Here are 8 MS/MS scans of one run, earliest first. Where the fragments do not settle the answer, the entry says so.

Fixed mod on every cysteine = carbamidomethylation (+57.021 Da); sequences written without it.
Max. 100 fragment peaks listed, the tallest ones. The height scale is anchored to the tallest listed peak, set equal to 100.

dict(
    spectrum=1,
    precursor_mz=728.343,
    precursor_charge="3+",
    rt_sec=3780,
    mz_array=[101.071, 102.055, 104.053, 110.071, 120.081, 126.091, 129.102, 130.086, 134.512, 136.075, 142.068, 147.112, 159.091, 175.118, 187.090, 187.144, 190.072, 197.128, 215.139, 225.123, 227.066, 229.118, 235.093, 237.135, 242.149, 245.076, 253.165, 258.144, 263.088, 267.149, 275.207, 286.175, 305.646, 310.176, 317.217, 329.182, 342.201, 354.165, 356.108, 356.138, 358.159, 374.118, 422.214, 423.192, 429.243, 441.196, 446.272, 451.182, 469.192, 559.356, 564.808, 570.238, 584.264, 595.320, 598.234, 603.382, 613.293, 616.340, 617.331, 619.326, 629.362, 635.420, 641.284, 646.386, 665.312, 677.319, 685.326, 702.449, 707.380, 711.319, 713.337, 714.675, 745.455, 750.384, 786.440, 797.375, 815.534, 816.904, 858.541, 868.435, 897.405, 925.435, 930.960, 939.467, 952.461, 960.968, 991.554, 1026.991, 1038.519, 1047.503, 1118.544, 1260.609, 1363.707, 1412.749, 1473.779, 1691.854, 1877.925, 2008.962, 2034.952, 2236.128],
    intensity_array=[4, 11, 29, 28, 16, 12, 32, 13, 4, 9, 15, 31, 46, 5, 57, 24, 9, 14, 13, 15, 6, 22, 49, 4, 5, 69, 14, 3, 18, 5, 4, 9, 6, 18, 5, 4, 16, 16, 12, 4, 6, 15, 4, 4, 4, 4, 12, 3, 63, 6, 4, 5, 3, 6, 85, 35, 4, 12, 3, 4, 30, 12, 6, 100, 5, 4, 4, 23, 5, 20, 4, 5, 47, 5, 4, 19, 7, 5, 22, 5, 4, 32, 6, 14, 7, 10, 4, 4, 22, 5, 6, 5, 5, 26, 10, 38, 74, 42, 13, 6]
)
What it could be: {"[Acetyl]-MMWSMHVAKIQSDREYK picked at isotope +1": "weak", "MMWSMHVAK[Acetyl]IQSDREYK picked at isotope +1": "very weak"}
Too few site-determining ions to place the modification firmly.
Assignments under the best match: 147.112 -> y(1), 310.176 -> y(2), 595.320 -> y(4), 797.375 -> y(6), 925.435 -> y(7), 1038.519 -> y(8), 619.326 -> y(10)^2, 1473.779 -> y(12), 1691.854 -> y(14), 1877.925 -> y(15), 939.467 -> y(15)^2, 2008.962 -> y(16), 129.102 -> y(1)-H2O, 130.086 -> y(1)-NH3, 930.960 -> y(15)-NH3^2, 329.182 -> internal IQS, 356.138 -> internal SMH, 101.071 -> imm Q, 102.055 -> imm E, 104.053 -> imm M, 110.071 -> imm H, 136.075 -> imm Y, 159.091 -> imm W

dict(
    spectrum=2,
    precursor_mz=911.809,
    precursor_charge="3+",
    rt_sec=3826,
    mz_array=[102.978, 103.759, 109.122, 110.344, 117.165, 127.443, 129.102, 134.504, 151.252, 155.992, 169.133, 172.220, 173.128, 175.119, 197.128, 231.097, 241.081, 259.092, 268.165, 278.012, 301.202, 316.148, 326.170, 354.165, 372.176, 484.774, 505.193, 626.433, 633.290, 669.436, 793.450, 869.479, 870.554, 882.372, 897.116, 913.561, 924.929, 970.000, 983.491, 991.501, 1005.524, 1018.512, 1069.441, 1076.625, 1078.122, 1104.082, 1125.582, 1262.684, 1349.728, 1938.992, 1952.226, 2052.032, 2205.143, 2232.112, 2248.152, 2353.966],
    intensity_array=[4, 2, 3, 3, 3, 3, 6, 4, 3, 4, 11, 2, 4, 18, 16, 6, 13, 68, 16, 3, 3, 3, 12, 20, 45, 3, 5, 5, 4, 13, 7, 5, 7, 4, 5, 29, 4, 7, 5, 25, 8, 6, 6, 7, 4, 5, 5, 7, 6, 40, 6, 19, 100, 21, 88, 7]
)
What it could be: {"EEIIPVAPEYDKSGEYPFPLIK[Carbamyl]R": "very weak"}
Assignments: 175.119 -> y(1), 669.436 -> y(5), 913.561 -> y(7), 1076.625 -> y(8), 1262.684 -> y(10), 1349.728 -> y(11), 991.501 -> y(16)^2, 259.092 -> b(2), 372.176 -> b(3), 1018.512 -> y(17)-NH3^2, 2232.112 -> y(19)-NH3, 241.081 -> b(2)-H2O, 354.165 -> b(3)-H2O, 231.097 -> a(2), 268.165 -> internal PVA, 505.193 -> internal PEYD, 633.290 -> internal PEYDK

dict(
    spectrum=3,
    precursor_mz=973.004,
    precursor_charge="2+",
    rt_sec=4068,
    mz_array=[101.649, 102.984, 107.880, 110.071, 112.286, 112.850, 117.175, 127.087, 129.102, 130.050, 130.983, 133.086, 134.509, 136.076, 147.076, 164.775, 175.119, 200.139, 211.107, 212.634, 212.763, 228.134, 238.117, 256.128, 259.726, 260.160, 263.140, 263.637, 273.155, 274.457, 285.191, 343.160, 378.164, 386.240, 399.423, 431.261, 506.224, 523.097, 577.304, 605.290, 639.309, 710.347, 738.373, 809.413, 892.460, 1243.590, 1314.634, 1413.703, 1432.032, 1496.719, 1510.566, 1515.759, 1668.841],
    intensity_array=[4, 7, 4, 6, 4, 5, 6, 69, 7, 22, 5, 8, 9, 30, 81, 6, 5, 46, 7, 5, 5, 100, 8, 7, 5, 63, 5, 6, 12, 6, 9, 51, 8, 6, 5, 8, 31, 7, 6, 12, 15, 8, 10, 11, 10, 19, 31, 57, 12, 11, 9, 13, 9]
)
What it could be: {"NLDYVATSIHEAVTK[Acetyl]IQ picked at isotope +1": "very strong"}
Assignments: 147.076 -> y(1), 260.160 -> y(2), 228.134 -> b(2), 343.160 -> b(3), 506.224 -> b(4), 605.290 -> b(5), 1243.590 -> b(11), 1314.634 -> b(12), 1413.703 -> b(13), 130.050 -> y(1)-NH3, 211.107 -> b(2)-NH3, 1496.719 -> b(14)-H2O, 200.139 -> a(2), 263.140 -> internal YV, 378.164 -> internal DYV, 110.071 -> imm H, 136.076 -> imm Y

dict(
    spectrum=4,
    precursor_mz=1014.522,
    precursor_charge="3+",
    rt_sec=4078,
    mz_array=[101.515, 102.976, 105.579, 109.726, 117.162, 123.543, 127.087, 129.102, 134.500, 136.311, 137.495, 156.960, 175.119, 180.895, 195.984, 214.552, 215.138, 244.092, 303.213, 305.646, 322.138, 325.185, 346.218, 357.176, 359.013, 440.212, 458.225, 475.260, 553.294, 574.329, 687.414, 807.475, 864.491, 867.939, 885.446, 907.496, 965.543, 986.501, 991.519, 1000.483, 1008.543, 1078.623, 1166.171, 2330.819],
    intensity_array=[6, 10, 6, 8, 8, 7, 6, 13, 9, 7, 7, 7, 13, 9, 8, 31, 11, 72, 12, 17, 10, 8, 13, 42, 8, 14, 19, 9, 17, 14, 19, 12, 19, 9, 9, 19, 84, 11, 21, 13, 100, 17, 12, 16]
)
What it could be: {"NEITLQWTK[Acetyl]PVYDGGSMITGYIVEKR picked at isotope +1": "strong"}
Assignments: 175.119 -> y(1), 303.213 -> y(2), 807.475 -> y(6), 864.491 -> y(7), 965.543 -> y(8), 1078.623 -> y(9), 244.092 -> b(2), 357.176 -> b(3), 458.225 -> b(4), 885.446 -> b(7), 986.501 -> b(8), 440.212 -> b(4)-H2O, 553.294 -> b(5)-H2O, 215.138 -> internal IT, 322.138 -> internal TGY

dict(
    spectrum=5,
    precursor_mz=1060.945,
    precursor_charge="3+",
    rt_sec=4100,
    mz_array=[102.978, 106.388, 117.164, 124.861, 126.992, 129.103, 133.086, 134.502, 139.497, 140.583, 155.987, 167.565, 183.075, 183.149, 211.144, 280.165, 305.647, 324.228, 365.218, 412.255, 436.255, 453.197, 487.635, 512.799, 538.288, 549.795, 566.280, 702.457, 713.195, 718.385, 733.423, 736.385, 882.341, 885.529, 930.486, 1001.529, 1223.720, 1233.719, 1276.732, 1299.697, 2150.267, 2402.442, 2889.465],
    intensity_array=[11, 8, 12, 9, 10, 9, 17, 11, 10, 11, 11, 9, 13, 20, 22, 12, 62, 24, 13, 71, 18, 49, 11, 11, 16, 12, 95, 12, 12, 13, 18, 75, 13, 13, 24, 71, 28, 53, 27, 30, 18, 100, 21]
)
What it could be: {"AVPPEEIPPAVAPSIPLLLPLPEEK[Acetyl]KPPAK picked at isotope +1": "very weak", "AVPPEEIPPAVAPSIPLLLPLPEEKK[Acetyl]PPAK picked at isotope +1": "very weak"}
Too few site-determining ions to place the modification firmly.
Assignments under the best match: 412.255 -> y(4), 365.218 -> b(4), 736.385 -> b(7), 930.486 -> b(9), 1001.529 -> b(10), 129.103 -> y(1)-H2O, 324.228 -> internal IPL, 436.255 -> internal PPAVA, 453.197 -> internal PPEE, 566.280 -> internal PPEEI

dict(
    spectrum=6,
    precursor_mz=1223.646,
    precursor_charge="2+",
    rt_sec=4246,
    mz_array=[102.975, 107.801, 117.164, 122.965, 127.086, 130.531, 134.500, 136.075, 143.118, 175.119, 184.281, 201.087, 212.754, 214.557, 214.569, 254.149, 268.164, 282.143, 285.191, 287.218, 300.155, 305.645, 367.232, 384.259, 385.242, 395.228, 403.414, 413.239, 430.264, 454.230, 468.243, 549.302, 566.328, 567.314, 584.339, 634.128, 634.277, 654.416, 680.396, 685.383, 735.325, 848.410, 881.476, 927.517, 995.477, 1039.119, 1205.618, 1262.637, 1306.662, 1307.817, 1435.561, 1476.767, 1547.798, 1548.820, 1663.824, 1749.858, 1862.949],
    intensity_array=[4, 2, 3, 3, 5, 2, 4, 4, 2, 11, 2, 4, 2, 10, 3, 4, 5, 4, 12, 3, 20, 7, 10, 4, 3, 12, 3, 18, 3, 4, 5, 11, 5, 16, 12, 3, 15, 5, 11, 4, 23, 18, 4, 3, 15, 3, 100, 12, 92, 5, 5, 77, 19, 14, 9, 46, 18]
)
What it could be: {"EAVLK[Acetyl]LSDAGITPLFLTSQEDR picked at isotope +1": "very strong"}
Assignments: 175.119 -> y(1), 634.277 -> y(5), 735.325 -> y(6), 848.410 -> y(7), 995.477 -> y(8), 1205.618 -> y(10), 1306.662 -> y(11), 1476.767 -> y(13), 1547.798 -> y(14), 1749.858 -> y(16), 1862.949 -> y(17), 201.087 -> b(2), 300.155 -> b(3), 413.239 -> b(4), 282.143 -> b(3)-H2O, 395.228 -> b(4)-H2O, 385.242 -> a(4), 143.118 -> imm K(ac)

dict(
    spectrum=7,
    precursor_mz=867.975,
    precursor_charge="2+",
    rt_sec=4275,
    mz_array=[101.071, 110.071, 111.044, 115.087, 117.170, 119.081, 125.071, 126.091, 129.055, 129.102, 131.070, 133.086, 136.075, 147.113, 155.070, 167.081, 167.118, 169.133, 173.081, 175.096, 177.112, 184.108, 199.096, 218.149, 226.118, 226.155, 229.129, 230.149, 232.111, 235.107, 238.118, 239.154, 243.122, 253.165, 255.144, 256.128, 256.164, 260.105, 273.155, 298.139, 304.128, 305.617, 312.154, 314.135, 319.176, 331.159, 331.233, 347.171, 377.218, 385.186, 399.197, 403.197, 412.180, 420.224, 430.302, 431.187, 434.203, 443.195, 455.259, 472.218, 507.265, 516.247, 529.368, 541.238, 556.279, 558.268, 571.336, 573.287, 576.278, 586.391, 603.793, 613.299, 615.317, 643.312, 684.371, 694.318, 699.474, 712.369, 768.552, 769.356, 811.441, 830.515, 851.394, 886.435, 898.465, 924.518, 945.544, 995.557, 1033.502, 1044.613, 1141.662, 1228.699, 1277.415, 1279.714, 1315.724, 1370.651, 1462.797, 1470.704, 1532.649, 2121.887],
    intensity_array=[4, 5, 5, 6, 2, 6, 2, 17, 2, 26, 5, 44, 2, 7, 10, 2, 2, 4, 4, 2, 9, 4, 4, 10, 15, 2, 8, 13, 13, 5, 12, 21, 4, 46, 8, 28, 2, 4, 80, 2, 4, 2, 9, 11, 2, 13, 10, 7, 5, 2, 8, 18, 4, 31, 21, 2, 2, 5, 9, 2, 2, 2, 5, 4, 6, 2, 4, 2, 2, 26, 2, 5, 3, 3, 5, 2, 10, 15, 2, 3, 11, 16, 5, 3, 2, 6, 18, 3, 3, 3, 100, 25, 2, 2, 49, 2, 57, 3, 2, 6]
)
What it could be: {"TK[Carbamyl]FSSPVDMLGVVLAK": "strong"}
Assignments: 147.113 -> y(1), 218.149 -> y(2), 331.233 -> y(3), 430.302 -> y(4), 529.368 -> y(5), 586.391 -> y(6), 699.474 -> y(7), 830.515 -> y(8), 945.544 -> y(9), 1044.613 -> y(10), 1141.662 -> y(11), 571.336 -> y(11)^2, 1228.699 -> y(12), 1315.724 -> y(13), 1462.797 -> y(14), 273.155 -> b(2), 420.224 -> b(3), 603.793 -> b(11)^2, 129.102 -> y(1)-H2O, 255.144 -> b(2)-H2O, 256.128 -> b(2)-NH3, 403.197 -> b(3)-NH3, 576.278 -> b(5)-H2O, 235.107 -> internal FS, 256.164 -> internal GVV, 312.154 -> internal PVD, 319.176 -> internal K[Carbamyl]F, 443.195 -> internal PVDM, 556.279 -> internal PVDML, 613.299 -> internal PVDMLG

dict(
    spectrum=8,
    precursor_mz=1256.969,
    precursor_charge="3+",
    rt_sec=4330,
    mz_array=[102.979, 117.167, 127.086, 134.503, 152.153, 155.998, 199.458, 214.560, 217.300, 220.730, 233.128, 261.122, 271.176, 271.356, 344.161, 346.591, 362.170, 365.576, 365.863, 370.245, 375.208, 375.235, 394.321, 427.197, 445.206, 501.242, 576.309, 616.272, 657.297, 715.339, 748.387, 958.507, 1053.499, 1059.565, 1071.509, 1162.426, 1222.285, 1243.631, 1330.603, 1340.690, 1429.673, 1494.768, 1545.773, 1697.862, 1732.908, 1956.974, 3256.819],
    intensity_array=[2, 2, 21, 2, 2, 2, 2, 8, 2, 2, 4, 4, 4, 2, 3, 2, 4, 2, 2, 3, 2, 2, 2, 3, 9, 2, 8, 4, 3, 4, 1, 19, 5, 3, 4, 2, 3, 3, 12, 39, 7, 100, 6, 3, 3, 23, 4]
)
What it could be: {"FGISDHIDSVCVVVK[Acetyl]LPYTTPGPPSTPWVSNVTR picked at isotope +1": "strong"}
Assignments: 375.235 -> y(3), 576.309 -> y(5), 958.507 -> y(8), 1243.631 -> y(11), 1340.690 -> y(12), 1494.768 -> y(14), 1956.974 -> y(18), 657.297 -> b(6), 1071.509 -> b(10), 616.272 -> b(11)^2, 1330.603 -> b(12), 1429.673 -> b(13), 715.339 -> b(13)^2, 1053.499 -> b(10)-H2O, 233.128 -> internal PY-CO, 261.122 -> internal PY, 344.161 -> internal PYT-H2O, 362.170 -> internal PYT

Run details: Material from Mus musculus was analysed. Sample details: genotype: PABPN1 knockdown (shRNA); extract: acetyl-lysine peptide enrichment. Digested with trypsin. Recorded on Q Exactive.